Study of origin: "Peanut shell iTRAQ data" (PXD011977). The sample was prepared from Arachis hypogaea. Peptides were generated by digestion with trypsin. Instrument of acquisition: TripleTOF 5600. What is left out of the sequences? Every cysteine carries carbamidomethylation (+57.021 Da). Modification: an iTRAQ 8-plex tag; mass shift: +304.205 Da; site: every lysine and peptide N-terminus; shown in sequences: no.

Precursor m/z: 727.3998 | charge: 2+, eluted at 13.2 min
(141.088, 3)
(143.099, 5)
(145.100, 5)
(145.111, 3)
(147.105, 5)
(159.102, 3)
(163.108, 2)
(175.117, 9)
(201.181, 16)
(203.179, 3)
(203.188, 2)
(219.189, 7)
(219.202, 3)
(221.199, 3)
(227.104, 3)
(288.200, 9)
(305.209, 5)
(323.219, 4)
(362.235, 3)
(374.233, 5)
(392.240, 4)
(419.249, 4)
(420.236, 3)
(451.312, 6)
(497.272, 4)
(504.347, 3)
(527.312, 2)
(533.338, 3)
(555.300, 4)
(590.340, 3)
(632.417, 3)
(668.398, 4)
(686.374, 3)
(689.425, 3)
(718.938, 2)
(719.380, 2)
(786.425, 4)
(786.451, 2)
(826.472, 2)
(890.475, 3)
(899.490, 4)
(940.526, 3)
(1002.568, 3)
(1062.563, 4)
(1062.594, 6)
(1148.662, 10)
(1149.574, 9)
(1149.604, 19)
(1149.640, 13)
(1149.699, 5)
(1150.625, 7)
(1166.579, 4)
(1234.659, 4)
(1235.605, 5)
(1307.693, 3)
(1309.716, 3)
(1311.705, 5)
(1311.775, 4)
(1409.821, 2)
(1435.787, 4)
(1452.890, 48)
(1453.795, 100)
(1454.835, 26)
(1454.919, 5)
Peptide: SYLTGNPEIR, 0.90
Formula: C57[13C]7H104N17[15N]O20; Calculated monoisotopic mass: 1452.7879 Da; Bonds covered: 6 of 9; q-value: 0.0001; Measured neutral mass: 1452.785 Da; Order not shown by the fragments: T4-G5, N6-E8
Annotation: 175.117: y1, 288.200: y2, 305.209: intact tag, 392.240: b1, 497.272: y4-NH3, 527.312: a2, 555.300: b2, 668.398: b3, 786.425: y7, 826.472: b5, 899.490: y8, 1062.563: y9, 1149.574: b8-NH3, 1166.579: b8